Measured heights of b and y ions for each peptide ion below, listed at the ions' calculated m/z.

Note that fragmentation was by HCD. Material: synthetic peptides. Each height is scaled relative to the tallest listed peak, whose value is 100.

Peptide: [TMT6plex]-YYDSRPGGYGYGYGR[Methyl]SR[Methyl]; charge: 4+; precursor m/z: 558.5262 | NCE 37
{189.135, 3} y(1) | {276.167, 2} y(2) | {393.234, 4} b(1) | {439.883, 6} y(12)³⁺ | {443.730, 2} y(7)²⁺
{457.732, 5} b(5)²⁺ | {520.927, 100} y(14)³⁺ | {553.773, 1} y(9)²⁺ | {556.297, 3} b(2) | {559.269, 9} y(15)³⁺
{563.280, 1} b(8)²⁺ | {582.283, 2} y(10)²⁺ | {610.794, 5} y(11)²⁺ | {613.624, 1} y(16)³⁺ | {659.320, 21} y(12)²⁺
{671.324, 28} b(3) | {673.322, 5} b(10)²⁺ | {783.365, 2} b(12)²⁺

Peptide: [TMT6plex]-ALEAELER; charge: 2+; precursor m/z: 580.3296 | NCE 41
{175.119, 100} y(1) | {301.207, 37} b(1) | {304.162, 7} y(2) | {414.291, 23} b(2) | {417.246, 31} y(3)
{543.334, 57} b(3) | {546.288, 4} y(4) | {614.371, 55} b(4) | {617.325, 31} y(5) | {743.414, 87} b(5)
{746.368, 11} y(6) | {856.498, 14} b(6) | {859.452, 16} y(7)

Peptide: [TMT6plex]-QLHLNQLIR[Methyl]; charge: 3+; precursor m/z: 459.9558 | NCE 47
{189.135, 33} y(1) | {302.219, 7} y(2) | {304.690, 6} b(3)²⁺ | {358.229, 100} b(1) | {415.303, 4} y(3)
{418.253, 2} b(5)²⁺ | {471.313, 45} b(2) | {543.361, 3} y(4) | {608.372, 5} b(3) | {657.404, 5} y(5)
{770.488, 2} y(6)

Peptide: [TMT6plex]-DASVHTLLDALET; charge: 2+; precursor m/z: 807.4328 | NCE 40
{120.066, 3} y(1) | {345.197, 5} b(1) | {416.234, 6} b(2) | {420.724, 100} b(6)²⁺ | {477.266, 18} b(7)²⁺
{503.266, 28} b(3) | {533.808, 7} b(8)²⁺ | {591.322, 50} b(9)²⁺ | {602.335, 69} b(4) | {626.840, 5} b(10)²⁺
{739.394, 17} b(5) | {840.441, 3} b(6)

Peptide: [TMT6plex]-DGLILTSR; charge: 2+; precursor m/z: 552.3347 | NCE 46
{175.119, 43} y(1) | {262.151, 9} y(2) | {345.197, 18} b(1) | {363.199, 6} y(3) | {402.219, 32} b(2)
{476.283, 8} y(4) | {515.303, 100} b(3) | {589.367, 5} y(5) | {628.387, 53} b(4) | {702.451, 2} y(6)
{741.471, 15} b(5) | {759.472, 33} y(7) | {842.518, 1} b(6)

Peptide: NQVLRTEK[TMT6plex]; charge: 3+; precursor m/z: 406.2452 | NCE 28
{243.109, 10} b(2) | {253.163, 4} y(2)²⁺ | {342.177, 3} b(3) | {376.276, 43} y(1) | {381.737, 25} y(4)²⁺
{438.279, 100} y(5)²⁺ | {487.813, 76} y(6)²⁺ | {505.318, 6} y(2) | {551.843, 12} y(7)²⁺ | {606.366, 12} y(3)

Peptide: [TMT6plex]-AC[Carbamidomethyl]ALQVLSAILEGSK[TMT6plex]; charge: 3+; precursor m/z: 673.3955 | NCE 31
{376.276, 33} y(1) | {463.308, 25} y(2) | {520.329, 100} y(3) | {532.275, 4} b(3) | {645.359, 10} b(4)
{649.372, 64} y(4) | {762.456, 51} y(5) | {773.418, 40} b(5) | {872.486, 34} b(6) | {875.540, 13} y(6)
{946.577, 4} y(7) | {985.570, 10} b(7) | {1033.609, 4} y(8) | {1072.602, 4} b(8) | {1143.639, 13} b(9)
{1256.723, 5} b(10)

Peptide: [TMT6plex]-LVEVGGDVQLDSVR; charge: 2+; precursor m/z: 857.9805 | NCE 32
{175.119, 34} y(1) | {274.187, 5} y(2) | {343.254, 80} b(1) | {361.219, 100} y(3) | {442.323, 46} b(2)
{476.246, 7} y(4) | {571.365, 63} b(3) | {589.330, 4} y(5) | {670.434, 29} b(4) | {717.389, 5} y(6)
{727.455, 9} b(5) | {784.477, 4} b(6) | {816.457, 53} y(7) | {899.504, 44} b(7) | {931.484, 2} y(8)
{988.506, 5} y(9) | {998.572, 11} b(8) | {1045.527, 27} y(10) | {1126.631, 10} b(9) | {1144.596, 19} y(11)
{1239.715, 3} b(10) | {1273.638, 21} y(12) | {1354.742, 17} b(11) | {1372.707, 26} y(13) | {1441.774, 2} b(12)
{1540.842, 4} b(13)

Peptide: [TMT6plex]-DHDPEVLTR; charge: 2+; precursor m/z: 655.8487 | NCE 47
{175.119, 56} y(1) | {276.167, 9} y(2) | {345.197, 53} b(1) | {347.672, 9} b(4)²⁺ | {389.251, 7} y(3)
{412.193, 23} b(5)²⁺ | {482.256, 21} b(2) | {488.319, 24} y(4) | {597.283, 83} b(3) | {714.414, 100} y(6)
{823.378, 16} b(5) | {829.441, 3} y(7) | {922.447, 3} b(6) | {966.500, 4} y(8)

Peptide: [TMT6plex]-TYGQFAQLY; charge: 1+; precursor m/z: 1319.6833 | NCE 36
{182.081, 3} y(1) | {331.218, 40} b(1) | {494.281, 30} b(2) | {551.303, 38} b(3) | {679.361, 100} b(4)
{826.430, 59} b(5) | {897.467, 49} b(6) | {1025.525, 27} b(7)

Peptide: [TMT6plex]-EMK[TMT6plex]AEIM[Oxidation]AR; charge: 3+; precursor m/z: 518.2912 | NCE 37
{175.119, 41} y(1) | {246.156, 12} y(2) | {359.213, 12} b(1) | {424.259, 12} b(3)²⁺ | {459.778, 18} b(4)²⁺
{524.299, 100} b(5)²⁺ | {580.841, 53} b(6)²⁺ | {654.359, 18} b(7)²⁺ | {689.877, 6} b(8)²⁺

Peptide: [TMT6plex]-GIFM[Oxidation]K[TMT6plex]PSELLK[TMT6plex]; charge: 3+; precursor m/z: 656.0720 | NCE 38
{287.192, 44} b(1) | {376.276, 83} y(1) | {400.276, 61} b(2) | {489.360, 44} y(2) | {526.322, 22} b(5)²⁺
{547.344, 28} b(3) | {602.444, 44} y(3) | {636.918, 44} y(7)²⁺ | {682.886, 17} b(8)²⁺ | {694.380, 6} b(4)
{731.486, 22} y(4) | {739.428, 11} b(9)²⁺ | {783.970, 6} y(9)²⁺ | {795.970, 11} b(10)²⁺ | {818.518, 11} y(5)
{915.571, 100} y(6)

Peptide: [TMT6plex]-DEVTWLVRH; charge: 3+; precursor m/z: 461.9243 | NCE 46
{156.077, 28} y(1) | {312.178, 4} y(2) | {345.197, 57} b(1) | {411.246, 13} y(3) | {474.240, 100} b(2)
{524.330, 14} y(4) | {573.308, 22} b(3) | {674.356, 8} b(4) | {710.410, 4} y(5)

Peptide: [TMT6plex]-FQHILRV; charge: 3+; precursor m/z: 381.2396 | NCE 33
{274.187, 6} y(2) | {319.211, 24} y(5)²⁺ | {321.682, 14} b(3)²⁺ | {377.239, 66} b(1) | {387.271, 66} y(3)
{500.355, 100} y(4) | {505.297, 79} b(2) | {637.414, 23} y(5) | {642.356, 9} b(3) | {755.440, 1} b(4)
{765.473, 2} y(6)